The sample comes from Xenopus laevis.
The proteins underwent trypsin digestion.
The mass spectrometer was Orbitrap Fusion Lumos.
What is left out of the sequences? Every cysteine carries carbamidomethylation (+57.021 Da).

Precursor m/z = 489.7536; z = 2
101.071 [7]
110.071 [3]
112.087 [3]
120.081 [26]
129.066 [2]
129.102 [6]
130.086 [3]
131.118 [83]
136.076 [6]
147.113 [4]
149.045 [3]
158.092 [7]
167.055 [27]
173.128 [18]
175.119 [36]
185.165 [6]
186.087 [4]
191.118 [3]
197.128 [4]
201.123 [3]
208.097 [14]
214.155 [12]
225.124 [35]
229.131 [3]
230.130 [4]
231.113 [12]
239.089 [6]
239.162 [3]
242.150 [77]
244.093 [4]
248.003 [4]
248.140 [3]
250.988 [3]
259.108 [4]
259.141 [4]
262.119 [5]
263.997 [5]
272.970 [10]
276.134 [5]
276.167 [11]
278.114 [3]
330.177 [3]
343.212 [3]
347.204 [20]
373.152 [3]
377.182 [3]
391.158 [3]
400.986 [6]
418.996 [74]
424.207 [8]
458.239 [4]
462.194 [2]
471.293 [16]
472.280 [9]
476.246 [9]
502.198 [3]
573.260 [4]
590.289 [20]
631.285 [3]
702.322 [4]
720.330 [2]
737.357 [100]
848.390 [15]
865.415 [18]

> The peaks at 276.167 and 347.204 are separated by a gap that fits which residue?
Difference 71.037, in line with alanine (A) (residue mass 71.037).

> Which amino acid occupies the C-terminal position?
Arginine, symbol R.

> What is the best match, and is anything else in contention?
* IQFNEATR - 99%

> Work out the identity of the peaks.
- 175.119: y1
- 276.167: y2
- 347.204: y3
- 476.246: y4
- 590.289: y5
- 737.357: y6
- 865.415: y7
- 242.150: b2
- 158.092: y1-NH3
- 259.141: y2-NH3
- 330.177: y3-NH3
- 458.239: y4-H2O
- 573.260: y5-NH3
- 720.330: y6-NH3
- 848.390: y7-NH3
- 424.207: y7-H2O²⁺
- 225.124: b2-NH3
- 214.155: a2
- 244.093: NE internal
- 248.140: QF-CO internal
- 262.119: FN internal
- 276.134: QF internal
- 373.152: FNE-H2O internal
- 391.158: FNE internal
- 101.071: imm. Q
- 112.087: imm. R-NH3
- 120.081: imm. F

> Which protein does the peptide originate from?
26S proteasome non-ATPase regulatory subunit 8 (psmd8.S, A0A8J0TRB8), residues 242 to 249; the same sequence is also encoded elsewhere (other genes: 6).

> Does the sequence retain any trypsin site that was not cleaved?
No missed sites.

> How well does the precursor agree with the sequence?
The theoretical value, m/z 489.7538, yields a relative error of -0.4 ppm.

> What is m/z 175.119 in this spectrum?
The m/z 175.119 peak is y1, meaning the last residue (R), charge 1+.